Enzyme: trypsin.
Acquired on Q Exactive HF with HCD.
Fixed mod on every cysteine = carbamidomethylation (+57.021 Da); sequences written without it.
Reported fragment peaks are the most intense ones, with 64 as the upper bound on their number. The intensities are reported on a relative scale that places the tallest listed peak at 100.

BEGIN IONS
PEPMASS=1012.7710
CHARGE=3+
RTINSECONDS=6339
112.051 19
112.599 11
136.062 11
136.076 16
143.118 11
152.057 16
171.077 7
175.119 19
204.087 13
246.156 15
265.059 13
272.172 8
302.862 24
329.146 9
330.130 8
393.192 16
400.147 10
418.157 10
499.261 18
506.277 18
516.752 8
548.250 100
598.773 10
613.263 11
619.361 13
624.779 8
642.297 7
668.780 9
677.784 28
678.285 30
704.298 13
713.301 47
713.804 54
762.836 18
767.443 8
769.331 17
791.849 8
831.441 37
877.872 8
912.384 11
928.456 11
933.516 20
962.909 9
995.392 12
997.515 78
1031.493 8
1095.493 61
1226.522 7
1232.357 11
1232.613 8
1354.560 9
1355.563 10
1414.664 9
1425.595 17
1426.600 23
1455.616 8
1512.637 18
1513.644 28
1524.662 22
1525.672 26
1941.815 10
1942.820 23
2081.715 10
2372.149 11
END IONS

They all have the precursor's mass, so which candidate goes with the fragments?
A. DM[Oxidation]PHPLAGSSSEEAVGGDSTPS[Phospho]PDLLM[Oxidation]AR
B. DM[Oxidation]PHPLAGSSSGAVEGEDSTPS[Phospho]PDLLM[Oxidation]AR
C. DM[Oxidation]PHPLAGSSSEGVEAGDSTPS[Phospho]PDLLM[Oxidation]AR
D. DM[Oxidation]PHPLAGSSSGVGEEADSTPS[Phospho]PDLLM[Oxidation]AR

Answer: A (DM[Oxidation]PHPLAGSSSEEAVGGDSTPS[Phospho]PDLLM[Oxidation]AR). Matched b and y ions by option: 19 for A, 11 for B, 14 for C and 11 for D.

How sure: very high, 99%
Fragment assignments: 548.250 [y9 2+]; 997.515 [y9-H3PO4]; 1095.493 [y9]; 713.804 [b14 2+ M+1]; 713.301 [b14 2+]; 831.441 [y7]; 678.285 [b13 2+ M+1]; 677.784 [b13 2+]; 1513.644 [y14 M+1]; 1525.672 [b15 M+1]; 1426.600 [b14 M+1]; 1524.662 [b15]; 175.119 [y1]; 762.836 [b15 2+]; 506.277 [y4]; 1512.637 [y14]; 499.261 [y9-H3PO4 2+]; 1425.595 [b14]; 393.192 [y3]; 246.156 [y2]; 619.361 [y5]; 265.059 [int PS[Phospho]]; 704.298 [b14-H2O 2+]; 613.263 [b12 2+]; 1355.563 [b13 M+1]; 598.773 [y10 2+]; 1941.815 [b20]; 1354.560 [b13]; 668.780 [b13-H2O 2+]; 1414.664 [y14-H3PO4]; 329.146 [int VGGD]; 330.130 [int EEA]; 1455.616 [y13]; 767.443 [y7-CH4SO]; 1031.493 [y9-CH4SO]